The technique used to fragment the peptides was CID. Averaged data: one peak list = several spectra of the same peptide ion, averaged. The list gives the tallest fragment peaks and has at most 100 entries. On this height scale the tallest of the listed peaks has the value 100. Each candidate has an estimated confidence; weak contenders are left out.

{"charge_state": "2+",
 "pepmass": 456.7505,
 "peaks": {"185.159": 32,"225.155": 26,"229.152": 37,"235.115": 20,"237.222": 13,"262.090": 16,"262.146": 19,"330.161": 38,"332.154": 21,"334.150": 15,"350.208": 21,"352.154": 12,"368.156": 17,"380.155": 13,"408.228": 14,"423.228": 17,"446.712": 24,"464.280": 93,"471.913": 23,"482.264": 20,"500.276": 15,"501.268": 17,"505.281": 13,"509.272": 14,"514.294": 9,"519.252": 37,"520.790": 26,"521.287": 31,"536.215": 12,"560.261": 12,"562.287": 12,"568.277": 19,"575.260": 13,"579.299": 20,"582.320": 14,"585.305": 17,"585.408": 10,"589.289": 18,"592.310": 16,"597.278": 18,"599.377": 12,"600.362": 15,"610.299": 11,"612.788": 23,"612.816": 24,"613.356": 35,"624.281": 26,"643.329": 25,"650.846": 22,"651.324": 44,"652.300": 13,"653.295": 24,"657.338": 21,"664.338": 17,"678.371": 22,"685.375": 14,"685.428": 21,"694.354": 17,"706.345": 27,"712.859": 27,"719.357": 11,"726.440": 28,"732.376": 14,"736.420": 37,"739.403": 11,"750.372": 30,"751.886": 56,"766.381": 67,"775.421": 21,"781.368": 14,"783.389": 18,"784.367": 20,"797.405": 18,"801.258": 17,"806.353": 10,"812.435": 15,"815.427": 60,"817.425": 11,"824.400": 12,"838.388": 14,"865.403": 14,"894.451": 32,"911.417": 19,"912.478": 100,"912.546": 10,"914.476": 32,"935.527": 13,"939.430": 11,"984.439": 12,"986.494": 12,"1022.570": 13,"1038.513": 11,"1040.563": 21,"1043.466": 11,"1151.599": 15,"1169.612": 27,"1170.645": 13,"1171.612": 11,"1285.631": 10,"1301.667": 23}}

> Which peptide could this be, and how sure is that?
PHVDFGLK, probability 99%

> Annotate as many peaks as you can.
912.48 (prec), 464.28 (y4), 766.38 (b7), 815.43 (y7), 653.30 (b6), 678.37 (y6), 579.30 (y5), 235.12 (b2), 562.29 (y5-NH3)